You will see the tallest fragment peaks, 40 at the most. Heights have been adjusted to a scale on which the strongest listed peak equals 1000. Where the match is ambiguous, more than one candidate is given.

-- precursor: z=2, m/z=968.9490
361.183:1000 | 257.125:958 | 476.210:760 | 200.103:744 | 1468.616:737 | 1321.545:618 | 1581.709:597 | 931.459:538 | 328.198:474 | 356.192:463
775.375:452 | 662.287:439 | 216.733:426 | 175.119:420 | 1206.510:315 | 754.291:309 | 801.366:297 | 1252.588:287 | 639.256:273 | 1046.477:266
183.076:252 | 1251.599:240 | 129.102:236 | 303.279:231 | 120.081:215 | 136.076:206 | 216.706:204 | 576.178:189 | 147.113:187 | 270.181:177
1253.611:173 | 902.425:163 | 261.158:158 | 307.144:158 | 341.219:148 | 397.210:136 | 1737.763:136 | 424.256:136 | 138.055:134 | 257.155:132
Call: AQGVLFDC[+57.0215]DGVLWN[+0.9840]GER, 99%
Mods: carbamidomethylation on C8 and deamidation on N14; Precursor mass error: +2.5 ppm; Matched intensity: 70%; Bonds covered: 13 of 16; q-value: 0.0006; Source protein: Chronophin (PDXP, Q96GD0); Organism: Homo sapiens; Observed mass: 1935.883 Da; Order taken from the database: A1-Q2, G10-V11, G15-E16
Peak annotations: 175.119 = y1; 361.183 = y3; 476.210 = y4; 662.287 = y5; 775.375 = y6; 931.459 = y8; 1046.477 = y9; 1206.510 = y10; 1321.545 = y11; 1468.616 = y12; 1581.709 = y13; 1737.763 = y15; 200.103 = b2; 257.125 = b3; 356.192 = b4; 183.076 = b2-NH3; 328.198 = a4; 261.158 = LF internal; 270.181 = GVL internal; 120.081 = imm F

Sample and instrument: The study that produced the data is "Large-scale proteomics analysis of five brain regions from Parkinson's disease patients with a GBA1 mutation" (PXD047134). The sample analysed here came from Homo sapiens. Conditions of this sample: material: brain tissue; clinical group: control. Proteolysis was carried out with trypsin. Instrument: Q Exactive HF; fragmentation: HCD.